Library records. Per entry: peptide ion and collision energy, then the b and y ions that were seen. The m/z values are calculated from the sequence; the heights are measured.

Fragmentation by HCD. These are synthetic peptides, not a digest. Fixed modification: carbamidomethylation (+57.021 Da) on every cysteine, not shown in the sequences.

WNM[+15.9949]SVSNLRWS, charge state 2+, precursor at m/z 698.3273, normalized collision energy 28
106.050|33 y1
292.129|143 y2
301.130|346 b2
448.165|179 b3
448.230|326 y3
535.197|41 b4
548.266|193 y9^2+
552.766|72 b9^2+
561.314|183 y4
605.288|103 y10^2+
675.357|203 y5
762.389|999 y6
861.458|297 y7
948.490|524 y8
1095.525|393 y9
1104.526|67 b9
1209.568|186 y10

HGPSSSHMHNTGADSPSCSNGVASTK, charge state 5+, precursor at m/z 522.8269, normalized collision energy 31
147.113|101 y1
195.088|88 b2
248.160|104 y2
281.663|23 y6^2+
335.193|197 y3
338.685|18 y7^2+
345.651|19 b7^2+
358.151|55 b10^3+
382.201|17 y8^2+
391.833|69 b11^3+
406.230|526 y4
410.840|161 b12^3+
411.172|140 b8^2+
434.520|81 b13^3+
462.216|83 y9^2+
466.204|23 b5
472.862|562 b14^3+
479.701|118 b9^2+
501.872|999 b15^3+
505.298|104 y5
534.223|82 b16^3+
536.723|118 b10^2+
553.237|18 b6
562.320|412 y6
563.234|71 b17^3+
587.246|56 b11^2+
615.757|128 b12^2+
651.276|173 b13^2+
676.362|251 y7
690.295|28 b7
702.610|63 b21^3+
708.789|559 b14^2+
752.305|468 b15^2+
763.394|333 y8
821.336|46 b8
844.348|58 b17^2+
923.425|95 y9
958.395|24 b9
1010.457|29 y10

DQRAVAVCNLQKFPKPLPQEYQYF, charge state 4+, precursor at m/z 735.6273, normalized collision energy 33
166.086|999 y1
244.093|25 b2
321.172|30 b6^2+
329.150|445 y2
370.706|50 b7^2+
400.194|33 b3
450.721|37 b8^2+
457.208|8 y3
471.231|32 b4
507.743|78 b9^2+
564.285|119 b10^2+
570.299|110 b5
618.333|7 b16^3+
628.314|26 b11^2+
641.337|145 b6
656.028|34 b17^3+
692.362|28 b12^2+
731.065|42 b19^3+
740.405|239 b7
765.896|174 b13^2+
774.079|122 b20^3+
814.422|34 b14^2+
828.434|62 b21^3+
871.120|70 b22^3+
878.470|37 b15^2+
899.472|21 y22^3+
900.436|64 b8
983.538|111 b17^2+
1014.479|94 b9
1127.563|55 b10
1160.615|22 b20^2+
1242.147|18 b21^2+
1255.621|65 b11

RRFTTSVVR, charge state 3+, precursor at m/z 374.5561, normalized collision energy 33
157.108|84 b2^2+
175.119|999 y1
274.187|149 y2
373.256|109 y3
375.206|126 b6^2+
424.741|108 b7^2+
460.278|230 b3
460.288|230 y4
474.275|49 b8^2+
483.280|58 y8^2+
561.326|65 b4
561.336|65 y5
662.373|35 b5

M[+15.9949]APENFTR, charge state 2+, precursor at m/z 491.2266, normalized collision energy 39
175.119|158 y1
219.080|138 b2
276.167|53 y2
316.133|7 b3
382.190|129 y6^2+
417.709|8 y7^2+
423.235|59 y3
537.278|355 y4
666.321|319 y5
763.373|999 y6
834.410|85 y7

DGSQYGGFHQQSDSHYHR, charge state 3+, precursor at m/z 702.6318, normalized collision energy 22
173.056|68 b2
175.119|46 y1
260.088|93 b3
312.178|22 y2
350.170|86 y5^2+
388.146|154 b4
451.199|17 y7^2+
475.241|32 y3
551.210|145 b5
579.258|42 y9^2+
608.231|20 b6
647.787|109 y10^2+
699.332|44 y5
721.321|52 y11^2+
749.832|162 y12^2+
778.343|999 y13^2+
812.321|12 b8
816.327|23 b15^2+
859.875|799 y14^2+
897.859|13 b16^2+
901.391|24 y7
923.904|130 y15^2+
949.380|23 b9
966.388|35 b17^2+
967.420|61 y16^2+
1407.556|19 b13